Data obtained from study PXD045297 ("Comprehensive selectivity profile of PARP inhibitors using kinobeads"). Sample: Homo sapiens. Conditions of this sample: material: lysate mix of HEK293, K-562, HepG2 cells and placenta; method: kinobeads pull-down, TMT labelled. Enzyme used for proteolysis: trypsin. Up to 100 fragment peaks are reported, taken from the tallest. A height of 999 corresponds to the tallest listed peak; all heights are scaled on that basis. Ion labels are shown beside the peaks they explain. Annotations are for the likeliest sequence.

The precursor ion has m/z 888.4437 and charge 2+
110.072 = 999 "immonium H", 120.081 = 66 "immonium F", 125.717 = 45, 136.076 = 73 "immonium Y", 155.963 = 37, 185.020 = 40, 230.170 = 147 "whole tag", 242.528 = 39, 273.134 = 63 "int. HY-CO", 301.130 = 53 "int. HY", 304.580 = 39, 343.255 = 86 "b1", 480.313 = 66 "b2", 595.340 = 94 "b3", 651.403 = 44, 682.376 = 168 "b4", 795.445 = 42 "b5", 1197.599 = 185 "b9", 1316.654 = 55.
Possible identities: {"[TMT6plex]-LHDSISEEGFHYL": "99%"}
Chemical formula: C78[13C]4H119N18[15N]O25 | Matched intensity: 87% | Neutral mass: 1774.873 Da | Order taken from the database: S6-G9, F10-L13